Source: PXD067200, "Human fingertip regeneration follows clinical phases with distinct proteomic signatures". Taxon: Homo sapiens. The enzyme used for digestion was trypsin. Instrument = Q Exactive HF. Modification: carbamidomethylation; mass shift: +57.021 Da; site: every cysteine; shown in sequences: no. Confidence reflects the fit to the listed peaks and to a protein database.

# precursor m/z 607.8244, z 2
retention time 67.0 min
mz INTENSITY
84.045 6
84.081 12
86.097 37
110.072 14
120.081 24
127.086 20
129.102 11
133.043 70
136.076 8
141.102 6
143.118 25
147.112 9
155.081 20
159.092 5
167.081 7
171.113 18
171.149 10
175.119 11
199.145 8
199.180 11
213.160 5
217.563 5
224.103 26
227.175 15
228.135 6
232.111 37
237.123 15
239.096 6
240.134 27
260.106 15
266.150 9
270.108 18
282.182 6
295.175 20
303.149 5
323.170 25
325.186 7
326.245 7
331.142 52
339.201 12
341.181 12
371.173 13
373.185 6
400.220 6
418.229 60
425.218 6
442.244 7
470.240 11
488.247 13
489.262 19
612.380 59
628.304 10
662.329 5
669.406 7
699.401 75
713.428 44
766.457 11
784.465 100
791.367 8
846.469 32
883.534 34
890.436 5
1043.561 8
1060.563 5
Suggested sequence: GPS[Formyl]VFPLAPSSK
Match confidence: fair, 80%
Next best: something unlisted - speculative, 20%
Identified fragments: 84.081 imm K-NH3, 86.097 imm L/I, 120.081 imm F, 127.086 a2, 129.102 y1-H2O, 147.112 y1, 155.081 b2, 270.108 b3, 282.182 int(PLA), 400.220 y4-H2O, 418.229 y4, 489.262 y5, 699.401 y7, 846.469 y8, 1060.563 y10